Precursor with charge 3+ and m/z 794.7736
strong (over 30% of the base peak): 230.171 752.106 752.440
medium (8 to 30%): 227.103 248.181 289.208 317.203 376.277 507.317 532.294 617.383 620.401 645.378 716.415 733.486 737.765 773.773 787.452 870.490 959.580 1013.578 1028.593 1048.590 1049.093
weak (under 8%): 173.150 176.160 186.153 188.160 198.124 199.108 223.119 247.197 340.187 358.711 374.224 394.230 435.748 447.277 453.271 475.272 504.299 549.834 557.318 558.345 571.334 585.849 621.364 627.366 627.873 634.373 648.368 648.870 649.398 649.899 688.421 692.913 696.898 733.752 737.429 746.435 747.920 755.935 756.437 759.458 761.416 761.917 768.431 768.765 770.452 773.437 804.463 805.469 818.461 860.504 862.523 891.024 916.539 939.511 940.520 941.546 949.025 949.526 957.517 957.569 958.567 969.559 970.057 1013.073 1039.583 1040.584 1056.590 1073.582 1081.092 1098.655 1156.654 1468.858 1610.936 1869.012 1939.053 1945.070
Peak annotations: 230.171 is cleaved tag, 289.208 is a1, 317.203 is b1, 340.187 is int(PEL), 374.224 is b2, 376.277 is y1, 447.277 is a3, 453.271 is int(PELI), 475.272 is b3, 504.299 is a4, 507.317 is y2, 532.294 is b4, 549.834 is y7-NH3²⁺, 558.345 is y7²⁺, 617.383 is a5, 620.401 is y3, 627.366 is b5-H2O, 645.378 is b5, 688.421 is a6, 716.415 is b6, 733.486 is y4, 759.458 is a7, 773.437 is precursor-CH4SO³⁺, 787.452 is b7, 862.523 is y5, 870.490 is b8-CH4SO, 957.517 is b9-CH4SO, 959.580 is y6, 1056.590 is b10-CH4SO, 1098.655 is y7-NH3
Best candidate: (tmt)-SGTGIAAM(ox)SVM(ox)RPELIMK(tmt) - confident
Modifications: a TMT 6/10/11-plex tag on the N-terminus, oxidation on M8, oxidation on M11 and a TMT 6/10/11-plex tag on K18
Error: +4.3 ppm
Share of listed intensity explained: 45%
Order not fixed by the main ion series: M8-M11

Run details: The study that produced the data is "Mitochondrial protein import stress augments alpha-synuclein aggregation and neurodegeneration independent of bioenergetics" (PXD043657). Origin (species): Mus musculus. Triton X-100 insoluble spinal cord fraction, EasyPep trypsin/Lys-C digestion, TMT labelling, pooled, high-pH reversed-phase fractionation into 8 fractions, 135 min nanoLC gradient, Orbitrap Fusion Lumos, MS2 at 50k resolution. Recorded for this sample: material: spinal cord, Triton X-100 insoluble fraction; extract: 0.5% Triton X-100 insoluble fraction. Protein cleavage by trypsin. Note that the instrument was Orbitrap Fusion Lumos.